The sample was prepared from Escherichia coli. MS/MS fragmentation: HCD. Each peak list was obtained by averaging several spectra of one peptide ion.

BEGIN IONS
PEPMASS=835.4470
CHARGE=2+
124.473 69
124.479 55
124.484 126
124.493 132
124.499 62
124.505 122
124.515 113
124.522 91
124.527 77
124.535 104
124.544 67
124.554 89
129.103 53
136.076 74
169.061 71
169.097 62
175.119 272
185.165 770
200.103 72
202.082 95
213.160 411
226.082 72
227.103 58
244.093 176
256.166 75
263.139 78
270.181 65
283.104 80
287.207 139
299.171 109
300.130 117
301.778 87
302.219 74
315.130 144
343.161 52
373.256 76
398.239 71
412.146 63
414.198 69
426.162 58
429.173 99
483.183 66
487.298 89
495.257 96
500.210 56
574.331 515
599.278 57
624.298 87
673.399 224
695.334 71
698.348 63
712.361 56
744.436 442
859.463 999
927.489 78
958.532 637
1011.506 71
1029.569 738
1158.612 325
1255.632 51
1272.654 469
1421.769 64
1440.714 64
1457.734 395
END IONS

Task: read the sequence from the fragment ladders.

The precursor's neutral mass is 1668.879 Da, given m/z 835.4470 and charge 2+.

y series, C-terminal residue first, counted from water plus a proton (19.018):
y1 175.119: +156.101 = R
y2 302.219: +127.100 = L/I(+14.02)
y3 373.256: +71.037 = A
y4 487.298: +114.042 = N
y5 574.331: +87.033 = S
y6 673.399: +99.068 = V
y7 744.436: +71.037 = A
y8 859.463: +115.027 = D
y9 958.532: +99.069 = V
y10 1029.569: +71.037 = A
y11 1158.612: +129.043 = E
y12 1272.654: +114.042 = N
y14 1457.734: +185.080 = a gap that could be A + N, or G + Q
The gap from the last y ion to the whole peptide (MH+) is 212.15, which corresponds to a gap that could be L/I + V

b series from the N-terminal end, starting value H+ (1.007):
b2 213.160: +212.153 = a gap that could be L/I + V
b3 270.181: +57.021 = G
b4 398.239: +128.058 = Q
b? 712.361: +314.122 = a gap that could be Q + W

Sequence with mass gaps: [212.153 Da]GQNEAVDAVSNAL(me)R. Any L could be I.

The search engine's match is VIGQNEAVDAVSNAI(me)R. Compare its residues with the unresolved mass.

Gap 212.153 -> VI (212.152)
Peptide mass: 1668.879 Da (calculated).

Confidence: high, 99%
Peak assignments:
859.463 y8
185.165 a2
1029.569 y10
958.532 y9
574.331 y5
1272.654 y12
744.436 y7
213.160 b2
1457.734 y14
1158.612 y11
175.119 y1
673.399 y6
244.093 NE internal
315.130 NEA internal
300.130 GQN internal
299.171 IGQ internal
429.173 GQNE internal
495.257 b5-NH3
202.082 SN internal
487.298 y4
624.298 b6-NH3
373.256 y3
302.219 y2
226.082 NE-H2O internal
398.239 b4
695.334 b7-NH3
414.198 NEAV internal
270.181 b3
1440.714 y14-NH3
712.361 b7
1255.632 y12-NH3